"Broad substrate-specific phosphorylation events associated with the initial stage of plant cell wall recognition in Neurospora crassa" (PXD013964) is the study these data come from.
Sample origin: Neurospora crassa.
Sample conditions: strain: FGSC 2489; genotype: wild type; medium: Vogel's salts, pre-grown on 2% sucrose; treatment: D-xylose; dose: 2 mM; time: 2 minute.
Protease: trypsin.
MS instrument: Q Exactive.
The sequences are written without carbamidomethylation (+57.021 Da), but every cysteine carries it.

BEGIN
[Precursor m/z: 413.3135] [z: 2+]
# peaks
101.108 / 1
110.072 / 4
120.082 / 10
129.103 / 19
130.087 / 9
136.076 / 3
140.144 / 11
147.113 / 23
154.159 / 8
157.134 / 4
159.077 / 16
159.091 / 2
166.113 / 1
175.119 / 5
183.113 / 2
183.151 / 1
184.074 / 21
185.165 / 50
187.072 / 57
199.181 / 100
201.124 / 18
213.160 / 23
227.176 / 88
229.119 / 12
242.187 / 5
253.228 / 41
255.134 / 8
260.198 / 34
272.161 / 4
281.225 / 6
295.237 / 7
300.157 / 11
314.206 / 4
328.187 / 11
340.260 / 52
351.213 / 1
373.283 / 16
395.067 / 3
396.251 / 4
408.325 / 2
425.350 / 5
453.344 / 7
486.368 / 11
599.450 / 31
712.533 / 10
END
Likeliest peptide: IILLILK
P(correct): 0.45
Other contenders: LLIIILK, 0.45; LLLILIK, 0.10
Mass alone cannot separate the I and L versions.
Explained peaks (top candidate):
- imm K, 101.108
- y1-18, 129.103
- y1-17, 130.087
- y1, 147.113
- a2, 199.181
- b2, 227.176
- y2-18, 242.187
- y2, 260.198
- b3, 340.260
- y3, 373.283
- a4, 425.350
- b4, 453.344
- y4, 486.368
- y5, 599.450
- y6, 712.533